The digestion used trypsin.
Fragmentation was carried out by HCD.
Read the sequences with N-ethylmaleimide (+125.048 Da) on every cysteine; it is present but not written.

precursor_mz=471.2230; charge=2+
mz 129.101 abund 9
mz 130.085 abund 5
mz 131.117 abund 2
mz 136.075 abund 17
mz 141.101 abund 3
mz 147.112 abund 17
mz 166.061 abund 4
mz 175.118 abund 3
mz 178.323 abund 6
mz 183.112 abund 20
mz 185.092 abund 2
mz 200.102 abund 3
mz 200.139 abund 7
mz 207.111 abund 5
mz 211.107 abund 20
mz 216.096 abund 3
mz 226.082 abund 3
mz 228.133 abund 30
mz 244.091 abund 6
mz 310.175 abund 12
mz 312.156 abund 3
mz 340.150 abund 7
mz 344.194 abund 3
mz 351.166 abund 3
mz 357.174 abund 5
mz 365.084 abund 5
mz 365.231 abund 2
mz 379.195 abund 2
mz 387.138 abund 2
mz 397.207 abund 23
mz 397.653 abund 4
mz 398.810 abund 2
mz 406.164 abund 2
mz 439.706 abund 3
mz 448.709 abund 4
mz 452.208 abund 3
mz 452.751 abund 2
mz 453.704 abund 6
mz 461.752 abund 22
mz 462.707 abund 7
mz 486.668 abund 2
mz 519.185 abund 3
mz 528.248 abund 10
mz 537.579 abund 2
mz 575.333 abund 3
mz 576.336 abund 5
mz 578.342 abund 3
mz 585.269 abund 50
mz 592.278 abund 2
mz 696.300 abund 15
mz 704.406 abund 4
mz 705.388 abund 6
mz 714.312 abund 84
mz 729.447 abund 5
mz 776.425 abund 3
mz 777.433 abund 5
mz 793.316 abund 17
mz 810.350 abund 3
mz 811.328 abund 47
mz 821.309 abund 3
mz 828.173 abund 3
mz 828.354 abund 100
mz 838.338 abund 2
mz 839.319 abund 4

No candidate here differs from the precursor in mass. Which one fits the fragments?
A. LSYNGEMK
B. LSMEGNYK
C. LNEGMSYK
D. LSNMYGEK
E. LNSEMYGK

Answer: C
b and y ions with a match: 2 for A, 3 for B, 9 for C, 2 for D and 4 for E.

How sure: high
Assigned peaks: 129.101 = y1-H2O, 130.085 = y1-NH3, 136.075 = imm Y, 147.112 = y1, 200.139 = a2, 211.107 = b2-NH3, 216.096 = internal-NE-CO, 226.082 = internal-NE-H2O, 228.133 = b2, 244.091 = internal-NE, 310.175 = y2, 340.150 = b3-NH3, 357.174 = b3, 379.195 = y3-H2O, 397.207 = y3, 406.164 = y7-NH3++, 462.707 = parent-NH3++, 528.248 = y4, 585.269 = y5, 696.300 = y6-H2O, 714.312 = y6, 810.350 = y7-H2O, 811.328 = y7-NH3, 828.354 = y7